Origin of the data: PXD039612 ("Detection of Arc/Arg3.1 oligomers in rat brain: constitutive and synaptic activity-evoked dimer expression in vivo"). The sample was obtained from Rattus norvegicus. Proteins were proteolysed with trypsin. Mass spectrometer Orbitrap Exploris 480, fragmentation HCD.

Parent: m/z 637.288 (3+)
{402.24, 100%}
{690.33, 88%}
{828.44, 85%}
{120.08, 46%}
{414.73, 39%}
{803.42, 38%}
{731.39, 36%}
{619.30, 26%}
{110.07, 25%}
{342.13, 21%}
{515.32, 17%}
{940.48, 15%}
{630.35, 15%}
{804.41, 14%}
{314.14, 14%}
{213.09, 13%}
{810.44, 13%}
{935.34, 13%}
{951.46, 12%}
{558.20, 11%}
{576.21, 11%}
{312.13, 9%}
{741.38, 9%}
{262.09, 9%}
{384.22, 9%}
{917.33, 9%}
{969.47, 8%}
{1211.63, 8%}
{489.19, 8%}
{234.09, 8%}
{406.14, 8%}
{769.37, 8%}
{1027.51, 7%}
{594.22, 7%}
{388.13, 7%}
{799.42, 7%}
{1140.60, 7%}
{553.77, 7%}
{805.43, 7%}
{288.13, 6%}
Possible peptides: {"SC(+71.04)GSSTPDEFPTDIPGTK": "more likely than not, 75%", "something else": "less likely, 25%"}
Neutral mass: 1908.842 Da
Peak annotations: 402.24 is y4 | 515.32 is y5 | 630.35 is y6 | 731.39 is y7 | 828.44 is y8 | 414.73 is y8²⁺ | 262.09 is b2 | 406.14 is b4 | 594.22 is b6 | 935.34 is b9 | 384.22 is y4-H2O | 810.44 is y8-H2O | 388.13 is b4-H2O | 576.21 is b6-H2O | 917.33 is b9-H2O | 234.09 is a2 | 213.09 is internal PD | 314.14 is internal TPD | 342.13 is internal PDE | 489.19 is internal PDEF | 120.08 is Imm-F